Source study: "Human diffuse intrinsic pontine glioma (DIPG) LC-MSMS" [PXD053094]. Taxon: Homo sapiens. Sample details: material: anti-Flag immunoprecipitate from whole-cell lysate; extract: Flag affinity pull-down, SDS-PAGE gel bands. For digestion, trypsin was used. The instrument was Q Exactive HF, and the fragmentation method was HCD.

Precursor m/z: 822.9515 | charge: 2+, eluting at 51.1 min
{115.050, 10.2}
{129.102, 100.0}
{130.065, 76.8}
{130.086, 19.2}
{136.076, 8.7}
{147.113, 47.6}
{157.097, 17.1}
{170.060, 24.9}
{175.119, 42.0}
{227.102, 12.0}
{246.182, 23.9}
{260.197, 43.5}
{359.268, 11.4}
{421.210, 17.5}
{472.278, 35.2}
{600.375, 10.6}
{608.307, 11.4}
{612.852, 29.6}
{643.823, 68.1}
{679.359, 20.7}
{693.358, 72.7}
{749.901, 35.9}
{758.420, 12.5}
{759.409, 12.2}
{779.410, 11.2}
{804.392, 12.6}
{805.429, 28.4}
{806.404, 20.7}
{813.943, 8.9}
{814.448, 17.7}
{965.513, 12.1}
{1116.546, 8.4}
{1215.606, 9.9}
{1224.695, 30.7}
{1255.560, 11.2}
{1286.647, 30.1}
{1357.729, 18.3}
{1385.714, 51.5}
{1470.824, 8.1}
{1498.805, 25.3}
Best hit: KYEPPRSEEVAVLK (90%)
Modifications: none
Elemental formula: C74H121N19O23
Error: +0.1 ppm
Bonds covered: 6 of 13
Protein: Cyclin-H (CCNH, P51946)
Protein's organism: Homo sapiens
Precursor neutral mass: 1643.888 Da
What each peak is: 129.102 [y1-18]; 693.358 [b12^2+]; 643.823 [b11^2+]; 1385.714 [b12]; 147.113 [y1]; 260.197 [y2]; 749.901 [b13^2+]; 1224.695 [y11]; 1286.647 [b11]; 612.852 [y11^2+]; 1498.805 [b13]; 130.086 [y1-17]; 814.448 [parent-17^2+]; 421.210 [b3]; 227.102 [int(EP)]; 359.268 [y3]; 608.307 [b10^2+]; 1215.606 [b10]; 813.943 [parent-18^2+]; 136.076 [immonium Y]; 1116.546 [b9]